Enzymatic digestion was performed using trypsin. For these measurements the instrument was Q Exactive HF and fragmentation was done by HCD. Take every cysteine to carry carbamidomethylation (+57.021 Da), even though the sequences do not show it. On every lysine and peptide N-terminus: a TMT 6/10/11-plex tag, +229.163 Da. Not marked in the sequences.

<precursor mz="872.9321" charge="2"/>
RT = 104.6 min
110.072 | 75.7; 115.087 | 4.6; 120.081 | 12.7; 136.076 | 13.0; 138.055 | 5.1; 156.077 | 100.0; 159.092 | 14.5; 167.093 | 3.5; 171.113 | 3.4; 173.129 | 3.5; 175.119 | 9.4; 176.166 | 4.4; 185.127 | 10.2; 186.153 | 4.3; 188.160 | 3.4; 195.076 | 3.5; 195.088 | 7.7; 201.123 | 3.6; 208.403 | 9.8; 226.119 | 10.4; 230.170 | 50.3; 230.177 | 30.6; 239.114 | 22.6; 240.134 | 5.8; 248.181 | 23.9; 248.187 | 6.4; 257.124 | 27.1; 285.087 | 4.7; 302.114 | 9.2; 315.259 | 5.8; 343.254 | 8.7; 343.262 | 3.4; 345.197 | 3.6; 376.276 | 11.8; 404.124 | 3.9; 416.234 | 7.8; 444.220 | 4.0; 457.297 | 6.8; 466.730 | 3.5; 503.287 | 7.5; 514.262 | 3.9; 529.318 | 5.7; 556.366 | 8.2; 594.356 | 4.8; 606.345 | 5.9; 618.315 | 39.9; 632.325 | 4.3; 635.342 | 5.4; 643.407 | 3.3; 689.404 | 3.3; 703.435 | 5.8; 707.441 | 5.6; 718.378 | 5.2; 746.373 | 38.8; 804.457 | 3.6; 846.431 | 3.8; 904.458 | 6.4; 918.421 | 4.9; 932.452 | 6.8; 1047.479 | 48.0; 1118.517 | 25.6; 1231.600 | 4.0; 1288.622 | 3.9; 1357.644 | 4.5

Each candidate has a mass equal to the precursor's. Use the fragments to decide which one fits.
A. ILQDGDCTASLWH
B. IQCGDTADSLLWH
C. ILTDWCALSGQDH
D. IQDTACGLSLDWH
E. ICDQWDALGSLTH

ICDQWDALGSLTH, labeled E. Count the b and y ions that match: 2 for A, 2 for B, 2 for C, 2 for D and 12 for E.

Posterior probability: 99%
Ions assigned:
ion	m/z
y1	156.08
y2	257.12
y5	514.26
b1	343.25
b2	503.29
b3	618.32
b4	746.37
b5	932.45
b6	1047.48
b7	1118.52
b8	1231.60
b9	1288.62
y2-H2O	239.11
b10-H2O	1357.64
a1	315.26
a4	718.38
a5	904.46
internal LG	171.11
internal SL-CO	173.13
internal AL	185.13
internal SL	201.12
internal WD	302.11
internal CDQ	404.12
imm. H	110.07
imm. W	159.09
intact tag	230.17